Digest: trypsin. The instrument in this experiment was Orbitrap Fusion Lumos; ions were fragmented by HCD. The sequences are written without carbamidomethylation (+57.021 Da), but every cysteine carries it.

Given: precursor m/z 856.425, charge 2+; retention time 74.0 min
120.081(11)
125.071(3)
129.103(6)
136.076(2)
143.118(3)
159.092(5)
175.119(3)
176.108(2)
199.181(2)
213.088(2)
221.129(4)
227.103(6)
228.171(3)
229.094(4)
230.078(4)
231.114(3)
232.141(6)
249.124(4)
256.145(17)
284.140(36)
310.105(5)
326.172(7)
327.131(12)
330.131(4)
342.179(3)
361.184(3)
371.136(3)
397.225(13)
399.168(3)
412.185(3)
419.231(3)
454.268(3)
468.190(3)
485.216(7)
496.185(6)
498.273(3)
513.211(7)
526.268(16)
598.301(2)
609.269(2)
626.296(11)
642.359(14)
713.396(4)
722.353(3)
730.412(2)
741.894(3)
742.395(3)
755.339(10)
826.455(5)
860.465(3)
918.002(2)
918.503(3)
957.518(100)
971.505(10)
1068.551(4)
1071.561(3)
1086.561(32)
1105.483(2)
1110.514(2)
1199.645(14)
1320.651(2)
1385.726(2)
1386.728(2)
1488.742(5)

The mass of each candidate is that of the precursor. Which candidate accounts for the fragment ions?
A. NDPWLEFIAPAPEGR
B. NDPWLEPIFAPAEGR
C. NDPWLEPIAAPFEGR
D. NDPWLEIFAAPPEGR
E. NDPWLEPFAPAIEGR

It is E, NDPWLEPFAPAIEGR. For the b and y ions, the match counts are 13 for A, 14 for B, 14 for C, 13 for D and 16 for E.

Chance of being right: 0.99
Matched peaks:
120.081,imm F
159.092,imm W
175.119,y1
213.088,int DP
227.103,int EP
230.078,b2
232.141,y2
256.145,int PW-CO
284.140,int PW
310.105,b3-NH3
327.131,b3
361.184,y3
397.225,int PWL
399.168,int DPW
485.216,a4
496.185,b4-NH3
513.211,b4
526.268,int PWLE
598.301,a5
609.269,b5-NH3
626.296,b5
642.359,y6
713.396,y7
741.894,y13^2+
742.395,y13^2+ 13C
755.339,b6
860.465,y8
957.518,y9
1068.551,y10-H2O
1086.561,y10
1199.645,y11
1385.726,y12
1386.728,y12 13C